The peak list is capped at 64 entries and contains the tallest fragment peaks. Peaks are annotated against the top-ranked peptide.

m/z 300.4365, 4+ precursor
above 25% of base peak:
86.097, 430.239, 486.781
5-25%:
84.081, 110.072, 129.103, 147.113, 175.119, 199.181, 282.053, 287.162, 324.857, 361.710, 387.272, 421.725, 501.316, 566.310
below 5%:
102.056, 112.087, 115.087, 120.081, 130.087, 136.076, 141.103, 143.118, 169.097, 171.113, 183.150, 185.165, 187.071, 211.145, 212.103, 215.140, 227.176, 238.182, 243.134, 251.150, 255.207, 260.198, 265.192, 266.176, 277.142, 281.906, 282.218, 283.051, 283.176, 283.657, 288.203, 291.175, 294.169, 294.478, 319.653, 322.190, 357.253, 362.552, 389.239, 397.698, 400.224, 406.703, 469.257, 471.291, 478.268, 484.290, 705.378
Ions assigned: 175.119 -> y1; 322.190 -> y2; 469.257 -> y3; 566.310 -> y4; 283.657 -> y4^2; 361.710 -> y5^2; 430.239 -> y6^2; 287.162 -> y6^3; 486.781 -> y7^2; 324.857 -> y7^3; 362.552 -> y8^3; 227.176 -> b2; 705.378 -> y5-NH3; 421.725 -> y6-NH3^2; 478.268 -> y7-NH3^2; 199.181 -> a2; 251.150 -> internal-LH; 294.169 -> internal-HR; 86.097 -> imm(L/I); 110.072 -> imm(H); 112.087 -> imm(R-NH3); 120.081 -> imm(F)
Peptide call: LLLHRPFFR
Posterior probability: 0.99
Modifications: none
Calculated monoisotopic mass: 1197.7135 Da
Error: +2.8 ppm
Backbone bonds with an ion: 8 of 8
Source protein: Dimethyladenosine transferase (DIMT1, Q9UNQ2)
Location: 141-149
Species: Homo sapiens
Observed mass: 1197.717 Da
Order taken from the database: none

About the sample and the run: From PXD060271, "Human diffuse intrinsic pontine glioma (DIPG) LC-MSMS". Sample from Homo sapiens. Sample details: material: cells; extract: anti-Flag immunoprecipitation. Enzymatic digestion was performed using trypsin. Instrument used: Q Exactive HF. Fragmentation used: HCD.